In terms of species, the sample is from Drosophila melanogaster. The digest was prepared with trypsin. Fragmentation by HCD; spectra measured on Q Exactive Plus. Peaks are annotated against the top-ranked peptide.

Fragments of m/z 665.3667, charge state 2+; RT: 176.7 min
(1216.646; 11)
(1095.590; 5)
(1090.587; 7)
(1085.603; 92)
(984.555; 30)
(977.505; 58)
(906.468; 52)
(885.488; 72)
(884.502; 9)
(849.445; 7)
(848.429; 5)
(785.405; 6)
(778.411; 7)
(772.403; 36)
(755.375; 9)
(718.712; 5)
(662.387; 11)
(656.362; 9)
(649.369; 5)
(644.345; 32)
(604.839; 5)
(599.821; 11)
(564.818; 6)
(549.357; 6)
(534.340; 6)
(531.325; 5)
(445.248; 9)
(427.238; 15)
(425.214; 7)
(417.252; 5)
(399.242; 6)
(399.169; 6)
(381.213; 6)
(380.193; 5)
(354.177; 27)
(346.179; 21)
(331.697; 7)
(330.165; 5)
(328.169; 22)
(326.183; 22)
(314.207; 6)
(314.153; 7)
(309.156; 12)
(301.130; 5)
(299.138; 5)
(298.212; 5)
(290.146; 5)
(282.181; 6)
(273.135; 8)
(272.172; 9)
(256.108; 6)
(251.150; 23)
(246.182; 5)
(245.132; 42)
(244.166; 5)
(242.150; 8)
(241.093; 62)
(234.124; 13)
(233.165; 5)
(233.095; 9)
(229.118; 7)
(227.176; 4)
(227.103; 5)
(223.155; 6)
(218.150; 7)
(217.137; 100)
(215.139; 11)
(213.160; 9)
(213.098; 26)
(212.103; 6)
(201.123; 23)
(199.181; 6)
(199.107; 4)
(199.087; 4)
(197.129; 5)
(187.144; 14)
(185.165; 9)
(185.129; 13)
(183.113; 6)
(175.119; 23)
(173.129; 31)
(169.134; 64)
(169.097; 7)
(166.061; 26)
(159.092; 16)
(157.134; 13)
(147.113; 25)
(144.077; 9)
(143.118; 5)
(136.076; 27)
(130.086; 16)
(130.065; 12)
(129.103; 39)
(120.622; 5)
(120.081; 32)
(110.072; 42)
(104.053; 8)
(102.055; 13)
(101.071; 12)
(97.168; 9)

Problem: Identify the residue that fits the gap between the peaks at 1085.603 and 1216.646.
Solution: Gap of 131.043 observed, consistent with residue mass 131.040 for methionine (M).

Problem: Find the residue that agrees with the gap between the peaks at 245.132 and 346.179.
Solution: Between the peaks lies a gap of 101.047, matching threonine (T), for which the residue mass is 101.048.

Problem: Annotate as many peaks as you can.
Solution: 147.113: y1 +K; 246.182: y2 +V; 644.345: y5 +GC(nem)L; 772.403: y6 +Q; 885.488: y7 +L; 984.555: y8 +V; 1085.603: y9 +T; 1216.646: y10 +M; 245.132: b2 +IM; 346.179: b3 +T; 445.248: b4 +V; 129.103: y1-H2O; 130.086: y1-NH3; 755.375: y6-NH3; 599.821: y10-H2O 2+; 328.169: b3-H2O; 427.238: b4-H2O; 217.137: a2; 417.252: a4; 656.362: prec-H2O 2+; 314.207: int(TVL); 399.169: int(GC(nem)L); 101.071: imm Q; 104.053: imm M

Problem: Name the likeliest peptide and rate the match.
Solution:
1) IMTVLQGC(nem)LVK, confident, 99%

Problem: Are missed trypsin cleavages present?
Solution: There are none.

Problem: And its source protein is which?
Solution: FI03275p (CG32164-RA, B5RIL6), residues 571 to 581 (other genes whose proteins hold it: 2).

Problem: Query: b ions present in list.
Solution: b2, b3 and b4.